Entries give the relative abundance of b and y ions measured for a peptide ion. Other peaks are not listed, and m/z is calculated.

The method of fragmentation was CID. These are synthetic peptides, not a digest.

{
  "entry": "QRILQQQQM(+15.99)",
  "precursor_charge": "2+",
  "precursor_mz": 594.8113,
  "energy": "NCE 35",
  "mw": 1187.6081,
  "peak_list": [[166.0532, 1, "y1"], [256.1712, 1, "b4(2+)"], [285.1670, 27, "b2"], [294.1118, 33, "y2"], [320.2005, 1, "b5(2+)"], [384.2298, 2, "b6(2+)"], [398.2510, 18, "b3"], [422.1704, 34, "y3"], [448.2591, 12, "b7(2+)"], [511.3351, 100, "b4"], [512.2883, 82, "b8(2+)"], [550.2290, 69, "y4"], [639.3937, 100, "b5"], [678.2875, 73, "y5"], [767.4523, 59, "b6"], [791.3716, 25, "y6"], [895.5108, 63, "b7"], [904.4557, 51, "y7"], [1023.5694, 50, "b8"], [1060.5568, 1, "y8"]]
}

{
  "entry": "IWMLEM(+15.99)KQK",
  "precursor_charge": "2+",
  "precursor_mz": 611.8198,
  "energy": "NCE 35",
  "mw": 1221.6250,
  "peak_list": [[275.1714, 8, "y2"], [300.1707, 43, "b2"], [340.1758, 1, "y5(2+)"], [396.7178, 5, "y6(2+)"], [403.2664, 9, "y3"], [431.2112, 13, "b3"], [462.2381, 28, "y7(2+)"], [538.7670, 29, "b8(2+)"], [544.2952, 17, "b4"], [550.3018, 16, "y4"], [555.2777, 92, "y8(2+)"], [673.3378, 8, "b5"], [679.3444, 17, "y5"], [792.4284, 29, "y6"], [820.3732, 7, "b6"], [923.4689, 100, "y7"], [948.4681, 9, "b7"], [1076.5267, 25, "b8"], [1109.5482, 4, "y8"]]
}

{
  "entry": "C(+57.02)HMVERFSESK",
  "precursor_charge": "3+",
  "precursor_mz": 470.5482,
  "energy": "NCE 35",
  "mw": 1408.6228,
  "peak_list": [[147.1128, 2, "y1"], [182.0974, 1, "y3(2+)"], [215.0723, 1, "b3(2+)"], [234.1448, 53, "y2"], [298.0968, 22, "b2"], [299.1476, 4, "y5(2+)"], [329.1278, 1, "b5(2+)"], [363.1874, 1, "y3"], [377.1981, 8, "y6(2+)"], [407.1783, 4, "b6(2+)"], [429.1373, 9, "b3"], [441.7194, 8, "y7(2+)"], [450.2195, 3, "y4"], [480.7126, 3, "b7(2+)"], [491.2536, 17, "y8(2+)"], [524.2286, 6, "b8(2+)"], [528.2057, 2, "b4"], [556.7739, 70, "y9(2+)"], [588.7499, 100, "b9(2+)"], [597.2878, 8, "y5"], [625.3033, 15, "y10(2+)"], [632.2659, 18, "b10(2+)"], [657.2484, 3, "b5"], [753.3890, 1, "y6"], [813.3494, 1, "b6"], [882.4316, 1, "y7"], [960.4178, 1, "b7"], [981.5000, 1, "y8"], [1047.4498, 1, "b8"], [1112.5405, 1, "y9"], [1176.4924, 1, "b9"]]
}

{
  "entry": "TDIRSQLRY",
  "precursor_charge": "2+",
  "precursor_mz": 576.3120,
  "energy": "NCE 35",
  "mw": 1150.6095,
  "peak_list": [[182.0812, 1, "y1"], [217.0819, 1, "b2"], [287.1532, 1, "b5(2+)"], [330.1660, 1, "b3"], [338.1823, 1, "y2"], [351.1825, 1, "b6(2+)"], [407.7245, 1, "b7(2+)"], [411.7327, 1, "y6(2+)"], [451.2664, 1, "y3"], [468.2747, 100, "y7(2+)"], [485.7751, 3, "b8(2+)"], [486.2671, 1, "b4"], [525.7881, 1, "y8(2+)"], [579.3250, 1, "y4"], [666.3569, 2, "y5"], [701.3577, 1, "b6"], [814.4418, 1, "b7"], [822.4581, 1, "y6"], [970.5428, 1, "b8"]]
}

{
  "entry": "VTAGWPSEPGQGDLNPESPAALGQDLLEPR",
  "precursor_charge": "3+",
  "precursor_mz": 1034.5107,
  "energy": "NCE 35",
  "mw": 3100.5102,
  "peak_list": [[314.1949, 1, "y5(2+)"], [329.1819, 1, "b4"], [401.2143, 35, "y3"], [464.2484, 4, "y8(2+)"], [514.2984, 20, "y4"], [515.2612, 21, "b5"], [520.7904, 9, "y9(2+)"], [556.3090, 17, "y10(2+)"], [612.3140, 19, "b6"], [627.3824, 11, "y5"], [640.3539, 18, "y12(2+)"], [683.8699, 15, "y13(2+)"], [699.3461, 24, "b7"], [742.4094, 20, "y6"], [748.3912, 18, "y14(2+)"], [796.9175, 68, "y15(2+)"], [828.3887, 75, "b8"], [853.9390, 39, "y16(2+)"], [870.4680, 40, "y7"], [910.4811, 28, "y17(2+)"], [925.4414, 16, "b9"], [927.4894, 75, "y8"], [996.5052, 76, "y19(2+)"], [1040.5735, 16, "y9"], [1060.5345, 7, "y20(2+)"], [1110.5215, 22, "b11"], [1111.6106, 20, "y10"], [1137.5717, 94, "y22(2+)"], [1167.5430, 26, "b12"], [1182.6477, 22, "y11"], [1202.0930, 19, "y23(2+)"], [1245.6090, 28, "y24(2+)"], [1279.7004, 31, "y12"], [1282.5698, 14, "b13"], [1294.1354, 54, "y25(2+)"], [1395.6539, 17, "b14"], [1415.6858, 100, "y27(2+)"], [1495.7751, 16, "y14"], [1501.7281, 10, "y29(2+)"], [1509.6969, 43, "b15"], [1592.8279, 5, "y15"], [1735.7922, 13, "b17"], [1822.8242, 11, "b18"], [1990.9141, 2, "b20"], [1992.0033, 3, "y19"]]
}

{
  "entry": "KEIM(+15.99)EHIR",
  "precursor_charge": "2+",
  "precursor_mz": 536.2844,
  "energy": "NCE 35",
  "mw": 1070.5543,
  "peak_list": [[175.1190, 23, "y1"], [258.1448, 8, "b2"], [288.2030, 32, "y2"], [324.1571, 2, "b5(2+)"], [351.1736, 4, "y5(2+)"], [371.2289, 22, "b3"], [392.6866, 32, "b6(2+)"], [407.7156, 8, "y6(2+)"], [425.2619, 21, "y3"], [449.2286, 8, "b7(2+)"], [472.2369, 54, "y7(2+)"], [518.2643, 100, "b4"], [554.3045, 10, "y4"], [647.3069, 9, "b5"], [701.3399, 13, "y5"], [784.3658, 9, "b6"], [814.4240, 15, "y6"], [897.4499, 12, "b7"], [943.4666, 23, "y7"]]
}

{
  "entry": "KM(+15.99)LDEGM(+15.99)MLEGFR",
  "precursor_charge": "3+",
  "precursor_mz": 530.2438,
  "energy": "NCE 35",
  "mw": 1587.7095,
  "peak_list": [[175.1190, 10, "y1"], [190.1080, 1, "y3(2+)"], [195.1145, 1, "b3(2+)"], [254.6293, 1, "y4(2+)"], [276.1376, 1, "b2"], [311.1714, 8, "y5(2+)"], [317.1493, 1, "b5(2+)"], [322.1874, 4, "y2"], [345.6600, 1, "b6(2+)"], [376.6916, 16, "y6(2+)"], [379.2088, 46, "y3"], [389.2217, 3, "b3"], [419.1777, 20, "b7(2+)"], [450.2093, 6, "y7(2+)"], [478.7201, 5, "y8(2+)"], [484.6979, 24, "b8(2+)"], [504.2487, 7, "b4"], [508.2514, 100, "y4"], [541.2400, 33, "b9(2+)"], [543.2413, 2, "y9(2+)"], [600.7548, 2, "y10(2+)"], [605.7612, 57, "b10(2+)"], [621.3355, 39, "y5"], [633.2913, 5, "b5"], [634.2720, 7, "b11(2+)"], [690.3127, 7, "b6"], [707.8062, 6, "b12(2+)"], [730.8146, 2, "y12(2+)"], [752.3760, 21, "y6"], [837.3481, 18, "b7"], [899.4114, 1, "y7"], [956.4329, 1, "y8"], [968.3886, 13, "b8"], [1081.4727, 1, "b9"], [1267.5367, 1, "b11"]]
}

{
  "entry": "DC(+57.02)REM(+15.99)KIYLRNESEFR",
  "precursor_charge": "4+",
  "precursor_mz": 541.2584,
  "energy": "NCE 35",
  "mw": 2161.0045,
  "peak_list": [[161.5973, 1, "y2(2+)"], [175.1190, 1, "y1"], [216.5866, 1, "b3(2+)"], [269.6346, 1, "y4(2+)"], [279.4512, 1, "b6(3+)"], [334.1559, 1, "y5(2+)"], [350.8491, 1, "y8(3+)"], [371.5003, 1, "b8(3+)"], [391.1774, 1, "y6(2+)"], [409.1950, 2, "b9(3+)"], [432.1660, 2, "b3"], [451.2299, 1, "y3"], [469.2279, 2, "y7(2+)"], [485.5965, 2, "y11(3+)"], [525.7700, 100, "y8(2+)"], [534.6083, 1, "y12(3+)"], [538.2620, 1, "y4"], [542.2572, 1, "b12(3+)"], [556.7468, 1, "b8(2+)"], [561.2086, 13, "b4"], [571.2679, 1, "b13(3+)"], [577.6226, 1, "y13(3+)"], [607.3016, 51, "y9(2+)"], [613.2888, 1, "b9(2+)"], [663.8437, 30, "y10(2+)"], [667.3046, 1, "y5"], [691.3394, 1, "b10(2+)"], [708.2440, 5, "b5"], [727.8912, 4, "y11(2+)"], [748.3608, 1, "b11(2+)"], [781.3475, 2, "y6"], [801.4089, 1, "y12(2+)"], [812.8821, 1, "b12(2+)"], [836.3389, 4, "b6"], [856.3982, 1, "b13(2+)"], [920.9194, 1, "b14(2+)"], [937.4486, 1, "y7"], [949.4230, 1, "b7"], [994.4537, 1, "b15(2+)"], [1050.5327, 1, "y8"], [1112.4863, 1, "b8"], [1213.5961, 1, "y9"], [1225.5704, 1, "b9"], [1326.6801, 1, "y10"]]
}

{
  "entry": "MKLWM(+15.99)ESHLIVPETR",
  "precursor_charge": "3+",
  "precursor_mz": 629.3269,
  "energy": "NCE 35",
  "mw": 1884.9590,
  "peak_list": [[187.1170, 1, "b3(2+)"], [203.1082, 1, "y3(2+)"], [260.1427, 11, "b2"], [276.1666, 50, "y2"], [280.1567, 2, "b4(2+)"], [301.1689, 8, "y5(2+)"], [353.6744, 2, "b5(2+)"], [373.2268, 8, "b3"], [405.2092, 2, "y3"], [414.2529, 6, "y7(2+)"], [461.7117, 2, "b7(2+)"], [482.7823, 11, "y8(2+)"], [502.2620, 80, "y4"], [526.2984, 22, "y9(2+)"], [530.2411, 36, "b8(2+)"], [559.3061, 5, "b4"], [586.7832, 53, "b9(2+)"], [590.8196, 10, "y10(2+)"], [601.3304, 75, "y5"], [643.3252, 40, "b10(2+)"], [664.3373, 8, "y11(2+)"], [692.8594, 67, "b11(2+)"], [706.3415, 3, "b5"], [714.4145, 100, "y6"], [741.3858, 5, "b12(2+)"], [757.3770, 31, "y12(2+)"], [805.9071, 75, "b13(2+)"], [813.9191, 81, "y13(2+)"], [827.4985, 33, "y7"], [835.3841, 13, "b6"], [856.4310, 3, "b14(2+)"], [877.9666, 8, "y14(2+)"], [922.4161, 5, "b7"], [964.5574, 2, "y8"], [1051.5895, 6, "y9"], [1059.4750, 7, "b8"], [1172.5591, 1, "b9"], [1180.6321, 1, "y10"], [1285.6432, 3, "b10"], [1384.7115, 3, "b11"]]
}